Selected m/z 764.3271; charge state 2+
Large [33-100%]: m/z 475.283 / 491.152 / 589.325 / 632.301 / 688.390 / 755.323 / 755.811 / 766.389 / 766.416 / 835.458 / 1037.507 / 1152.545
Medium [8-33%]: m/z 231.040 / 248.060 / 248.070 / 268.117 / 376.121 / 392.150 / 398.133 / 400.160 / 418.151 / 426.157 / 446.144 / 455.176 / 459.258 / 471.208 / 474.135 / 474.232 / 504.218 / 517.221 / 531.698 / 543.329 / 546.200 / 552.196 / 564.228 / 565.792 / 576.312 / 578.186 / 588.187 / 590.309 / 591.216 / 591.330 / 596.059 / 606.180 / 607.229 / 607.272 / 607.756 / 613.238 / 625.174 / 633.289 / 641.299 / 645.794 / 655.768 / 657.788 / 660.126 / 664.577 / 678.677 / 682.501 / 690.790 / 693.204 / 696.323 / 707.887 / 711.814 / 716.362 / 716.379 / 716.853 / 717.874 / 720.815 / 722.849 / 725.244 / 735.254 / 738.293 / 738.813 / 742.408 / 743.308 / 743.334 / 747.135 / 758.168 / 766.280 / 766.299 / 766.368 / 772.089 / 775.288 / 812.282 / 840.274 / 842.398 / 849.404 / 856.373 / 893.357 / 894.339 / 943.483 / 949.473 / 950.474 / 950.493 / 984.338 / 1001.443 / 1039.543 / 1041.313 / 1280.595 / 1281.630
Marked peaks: 475.283 [y(4)]; 589.325 [y(5)]; 688.390 [y(6)]; 835.458 [y(7)]; 950.493 [y(8)]; 1037.507 [y(9)]; 1152.545 [y(10)]; 1280.595 [y(11)]; 720.815 [y(12)++]; 248.070 [b(2)]; 376.121 [b(3)]; 491.152 [b(4)]; 578.186 [b(5)]; 693.204 [b(6)]; 840.274 [b(7)]; 632.301 [y(11)-NH3++]; 711.814 [y(12)-H2O++]; 812.282 [a(7)]; 755.323 [p-H2O++]; 755.811 [p-NH3++]; 446.144 [int. QDSD]
Interpretation: SC(cam)QDSDFVNSQIK
Posterior probability: 0.99
Mods: carbamidomethylation on C2 | Formula: C62H98N18O25S | Error: -18.0 ppm | Share of listed intensity explained: 38% | Bonds covered: 9 of 12 | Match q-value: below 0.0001 | Observed mass: 1526.640 Da | Order not fixed by the main ion series: S10-K13

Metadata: Sample details: organism: Macaca fascicularis; material: sperm. The proteins had been digested by trypsin. The instrument was timsTOF Pro.